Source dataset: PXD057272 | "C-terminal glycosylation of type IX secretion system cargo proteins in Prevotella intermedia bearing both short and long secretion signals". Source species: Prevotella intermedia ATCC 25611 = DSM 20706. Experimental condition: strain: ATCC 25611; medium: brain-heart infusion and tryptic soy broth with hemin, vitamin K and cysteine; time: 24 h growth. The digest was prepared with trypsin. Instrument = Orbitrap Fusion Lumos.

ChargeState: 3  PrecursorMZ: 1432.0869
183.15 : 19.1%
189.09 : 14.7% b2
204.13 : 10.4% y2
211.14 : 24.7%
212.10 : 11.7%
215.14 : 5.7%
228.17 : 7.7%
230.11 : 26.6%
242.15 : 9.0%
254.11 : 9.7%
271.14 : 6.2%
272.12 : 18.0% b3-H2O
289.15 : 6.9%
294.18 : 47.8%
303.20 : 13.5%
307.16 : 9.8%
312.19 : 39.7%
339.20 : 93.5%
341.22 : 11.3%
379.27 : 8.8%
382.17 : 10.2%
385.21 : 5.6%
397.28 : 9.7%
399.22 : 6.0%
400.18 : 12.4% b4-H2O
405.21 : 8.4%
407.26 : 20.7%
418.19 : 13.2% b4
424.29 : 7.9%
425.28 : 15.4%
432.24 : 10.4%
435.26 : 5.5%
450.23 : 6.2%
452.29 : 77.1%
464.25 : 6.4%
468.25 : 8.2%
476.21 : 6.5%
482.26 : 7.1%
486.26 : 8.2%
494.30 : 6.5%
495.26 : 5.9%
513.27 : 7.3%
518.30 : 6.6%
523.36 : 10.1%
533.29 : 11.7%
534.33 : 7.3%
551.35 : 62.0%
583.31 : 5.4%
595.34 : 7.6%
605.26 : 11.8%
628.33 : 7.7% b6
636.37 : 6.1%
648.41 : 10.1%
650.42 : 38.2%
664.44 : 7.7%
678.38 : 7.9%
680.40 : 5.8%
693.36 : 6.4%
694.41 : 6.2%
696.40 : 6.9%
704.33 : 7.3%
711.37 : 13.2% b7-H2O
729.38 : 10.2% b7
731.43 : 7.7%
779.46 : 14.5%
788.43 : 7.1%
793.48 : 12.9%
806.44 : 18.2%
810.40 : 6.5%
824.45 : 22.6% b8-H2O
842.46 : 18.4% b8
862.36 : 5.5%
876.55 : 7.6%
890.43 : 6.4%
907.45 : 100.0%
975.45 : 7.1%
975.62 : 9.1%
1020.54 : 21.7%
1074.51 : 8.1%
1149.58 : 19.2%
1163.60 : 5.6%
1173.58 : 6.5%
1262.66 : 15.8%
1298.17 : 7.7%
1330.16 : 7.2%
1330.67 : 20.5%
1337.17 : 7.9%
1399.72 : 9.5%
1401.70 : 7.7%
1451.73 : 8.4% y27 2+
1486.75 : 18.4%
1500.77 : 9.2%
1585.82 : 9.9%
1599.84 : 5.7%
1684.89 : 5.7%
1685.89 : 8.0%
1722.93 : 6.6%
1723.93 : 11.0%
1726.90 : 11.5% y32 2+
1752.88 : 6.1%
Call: STTQPLTLPLQLVVEPVAGTTM[Oxidation]SELVVSHIELPSYTEIGK, 60% or something unlisted, 40%
Measured neutral mass: 4293.239 Da